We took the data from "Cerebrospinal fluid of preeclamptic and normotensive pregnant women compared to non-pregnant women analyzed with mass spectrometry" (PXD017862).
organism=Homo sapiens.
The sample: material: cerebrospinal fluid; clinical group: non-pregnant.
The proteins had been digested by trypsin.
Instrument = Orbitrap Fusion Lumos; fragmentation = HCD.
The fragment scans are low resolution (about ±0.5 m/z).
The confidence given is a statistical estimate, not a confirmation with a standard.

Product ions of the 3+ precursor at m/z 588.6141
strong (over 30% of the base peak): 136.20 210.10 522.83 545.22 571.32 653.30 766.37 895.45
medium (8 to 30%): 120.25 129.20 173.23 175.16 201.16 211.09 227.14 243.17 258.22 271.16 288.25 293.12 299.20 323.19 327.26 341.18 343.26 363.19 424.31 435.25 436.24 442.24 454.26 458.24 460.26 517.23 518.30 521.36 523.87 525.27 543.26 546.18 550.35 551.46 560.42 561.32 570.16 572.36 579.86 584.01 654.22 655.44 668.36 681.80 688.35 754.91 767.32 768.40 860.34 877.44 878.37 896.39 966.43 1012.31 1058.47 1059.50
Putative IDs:
  EAGTLAYYEICDFLR 99%
PTMs: none | Elemental formula: C80H118N18O25S | Share of listed intensity explained: 44% | Bond coverage: 11 of 14 | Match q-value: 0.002 | Protein match: Chitinase-3-like protein 1 (CHI3L1, P36222) | Taxon: Homo sapiens | Neutral mass: 1762.820 Da
What each peak is:
- imm. Y, 136.20
- y1, 175.16
- b2, 201.16
- b3, 258.22
- y2-NH3, 271.16
- y2, 288.25
- y5 2+, 327.26
- b4-H2O, 341.18
- y3, 435.25
- b5-H2O, 454.26
- b6-H2O, 525.27
- b6, 543.26
- y4, 550.35
- y5, 653.30
- y5 13C, 654.22
- b7-H2O, 688.35
- y6, 766.37
- y6 13C, 767.32
- y7-NH3, 878.37
- y7, 895.45
- y7 13C, 896.39
- y8, 1058.47